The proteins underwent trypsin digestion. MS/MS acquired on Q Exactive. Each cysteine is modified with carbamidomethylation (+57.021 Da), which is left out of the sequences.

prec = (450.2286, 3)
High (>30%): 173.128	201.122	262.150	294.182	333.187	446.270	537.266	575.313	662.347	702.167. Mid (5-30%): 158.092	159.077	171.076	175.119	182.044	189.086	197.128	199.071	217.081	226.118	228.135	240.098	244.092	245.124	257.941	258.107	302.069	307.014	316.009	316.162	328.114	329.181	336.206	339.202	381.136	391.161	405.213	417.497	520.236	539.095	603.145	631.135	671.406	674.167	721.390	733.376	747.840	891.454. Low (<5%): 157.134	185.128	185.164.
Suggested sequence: SLQESAASELASR
Match probability: 0.99
Theoretical neutral mass: 1347.6630 Da | Backbone bonds with an ion: 10 of 12 | Stretches of unproven order: S1-L2, S5-A6
Annotation:
y1 175.119
y2 262.150
y3 333.187
y4 446.270
y5 575.313
y6 662.347
y7 733.376
y9 891.454
b2 201.122
b3 329.181
y1-NH3 158.092
y2-NH3 245.124
y3-NH3 316.162
a2 173.128
int(LA-CO) 157.134
int(SA) 159.077
int(LA) 185.128
int(ES-CO) 189.086
int(ES-H2O) 199.071
int(ES) 217.081
int(QE-H2O) 240.098
int(QE) 258.107